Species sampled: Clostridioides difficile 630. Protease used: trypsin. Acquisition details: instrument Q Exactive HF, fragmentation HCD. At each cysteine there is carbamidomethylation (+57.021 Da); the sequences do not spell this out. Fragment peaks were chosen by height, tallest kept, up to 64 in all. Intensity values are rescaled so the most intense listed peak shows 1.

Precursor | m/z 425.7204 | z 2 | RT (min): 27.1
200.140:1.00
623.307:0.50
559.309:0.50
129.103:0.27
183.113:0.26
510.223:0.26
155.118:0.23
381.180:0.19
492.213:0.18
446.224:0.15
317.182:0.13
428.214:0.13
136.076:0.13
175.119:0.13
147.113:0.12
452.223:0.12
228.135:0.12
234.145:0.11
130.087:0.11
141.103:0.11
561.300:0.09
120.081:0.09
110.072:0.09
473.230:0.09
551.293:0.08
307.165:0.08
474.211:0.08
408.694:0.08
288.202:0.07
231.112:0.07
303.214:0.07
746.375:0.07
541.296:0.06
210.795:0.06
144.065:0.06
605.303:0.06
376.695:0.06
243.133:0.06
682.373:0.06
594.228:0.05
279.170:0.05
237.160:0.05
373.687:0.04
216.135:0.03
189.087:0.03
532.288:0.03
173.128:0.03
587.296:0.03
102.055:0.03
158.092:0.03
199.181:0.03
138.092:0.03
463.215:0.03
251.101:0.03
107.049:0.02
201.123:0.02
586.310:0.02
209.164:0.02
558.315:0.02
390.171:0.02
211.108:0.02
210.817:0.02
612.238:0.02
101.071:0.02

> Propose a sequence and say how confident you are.
NLLEM[Oxidation]SK (very strong, 99%)

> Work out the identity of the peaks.
102.055 imm E | 129.103 y1-H2O | 130.087 y1-NH3 | 147.113 y1 | 200.140 a2 | 211.108 b2-NH3 | 216.135 y2-H2O | 228.135 b2 | 234.145 y2 | 317.182 y3-CH4SO | 381.180 y3 | 390.171 int. LEM[Oxidation] | 446.224 y4-CH4SO | 492.213 y4-H2O | 510.223 y4 | 559.309 y5-CH4SO | 623.307 y5

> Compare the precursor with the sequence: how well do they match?
The calculated m/z comes out at 425.7206, for an error of -0.4 ppm.

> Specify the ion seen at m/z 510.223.
The signal at m/z 510.223 corresponds to y4, namely the last 4 residues (EMSK), charge 1+.

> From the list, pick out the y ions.
y1, y2, y3, y4 and y5.